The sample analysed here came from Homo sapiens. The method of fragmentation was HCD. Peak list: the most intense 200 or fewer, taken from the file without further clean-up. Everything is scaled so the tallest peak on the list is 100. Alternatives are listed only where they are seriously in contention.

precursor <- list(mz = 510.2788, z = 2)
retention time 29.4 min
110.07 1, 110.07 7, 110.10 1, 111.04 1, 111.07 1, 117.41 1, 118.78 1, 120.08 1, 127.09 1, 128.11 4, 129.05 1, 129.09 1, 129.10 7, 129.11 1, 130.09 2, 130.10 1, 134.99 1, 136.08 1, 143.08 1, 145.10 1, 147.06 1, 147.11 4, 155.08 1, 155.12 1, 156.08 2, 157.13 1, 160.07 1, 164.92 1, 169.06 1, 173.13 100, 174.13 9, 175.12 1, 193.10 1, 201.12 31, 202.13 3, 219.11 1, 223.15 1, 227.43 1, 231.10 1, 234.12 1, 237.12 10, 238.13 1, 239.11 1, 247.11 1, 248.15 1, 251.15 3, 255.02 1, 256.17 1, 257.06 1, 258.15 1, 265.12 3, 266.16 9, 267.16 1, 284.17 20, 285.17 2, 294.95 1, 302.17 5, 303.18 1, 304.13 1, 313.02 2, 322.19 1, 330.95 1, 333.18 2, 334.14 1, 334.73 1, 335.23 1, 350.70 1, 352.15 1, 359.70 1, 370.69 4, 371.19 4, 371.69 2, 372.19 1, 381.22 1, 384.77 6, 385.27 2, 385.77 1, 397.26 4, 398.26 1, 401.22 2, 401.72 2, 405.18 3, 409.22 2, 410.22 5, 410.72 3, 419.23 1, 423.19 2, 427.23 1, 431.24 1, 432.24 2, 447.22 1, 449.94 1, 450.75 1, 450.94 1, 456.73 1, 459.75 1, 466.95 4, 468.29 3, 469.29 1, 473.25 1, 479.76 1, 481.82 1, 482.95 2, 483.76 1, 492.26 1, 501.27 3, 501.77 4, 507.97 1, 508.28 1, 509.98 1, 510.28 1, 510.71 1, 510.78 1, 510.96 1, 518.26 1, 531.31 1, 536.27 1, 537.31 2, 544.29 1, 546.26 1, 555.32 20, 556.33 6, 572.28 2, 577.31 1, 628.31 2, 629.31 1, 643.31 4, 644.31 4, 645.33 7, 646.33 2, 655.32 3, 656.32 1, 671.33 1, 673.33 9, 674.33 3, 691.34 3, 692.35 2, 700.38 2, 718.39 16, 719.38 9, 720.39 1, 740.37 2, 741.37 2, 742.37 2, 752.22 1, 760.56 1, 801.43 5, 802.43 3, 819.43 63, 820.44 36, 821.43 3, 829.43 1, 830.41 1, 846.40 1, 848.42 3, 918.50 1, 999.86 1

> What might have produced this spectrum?
TVTYSALHK
Estimated confidence: firm, 99%

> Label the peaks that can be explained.
y1 at 147.11, y2 at 284.17, y3 at 397.26, y4 at 468.29, y5 at 555.32, y6 at 718.39, y6^2 at 359.70, y7 at 819.43, y7^2 at 410.22, y8 at 918.50, y8^2 at 459.75, b2 at 201.12, b3 at 302.17, y1-H2O at 129.10, y1-NH3 at 130.09, y2-H2O at 266.16, y5-H2O at 537.31, y6-H2O at 700.38, y7-H2O at 801.43, y7-H2O^2 at 401.22, y8-H2O^2 at 450.75, b4-H2O at 447.22, a2 at 173.13, precursor-H2O^2 at 501.27, precursor^2 at 510.28, internal-LH-CO at 223.15, internal-TY-CO at 237.12, internal-TY-H2O at 247.11, internal-LH at 251.15, internal-TY at 265.12, internal-ALH at 322.19, internal-TYS-H2O at 334.14, internal-TYS at 352.15, internal-SALH at 409.22, internal-TYSA at 423.19, immonium H at 110.07, immonium Y at 136.08, immonium H+i at 111.07, y1-H2O+i at 130.10, a2+i at 174.13, b2+i at 202.13, internal-TY-CO+i at 238.13, y2-H2O+i at 267.16, y2+i at 285.17, b3+i at 303.18, y3+i at 398.26, y7^2+i at 410.72, y4+i at 469.29, precursor-H2O^2+i at 501.77, precursor^2+i at 510.78, y5+i at 556.33, y6+i at 719.38, y6+2i at 720.39, y7-H2O+i at 802.43, y7+i at 820.44

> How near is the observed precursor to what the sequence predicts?
Computed m/z 510.2796, giving -1.7 ppm error.

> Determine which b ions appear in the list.
b2 and b3.

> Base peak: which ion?
m/z 173.13 is assigned as a2, that is, the first 2 residues (TV), charge 1+, minus CO.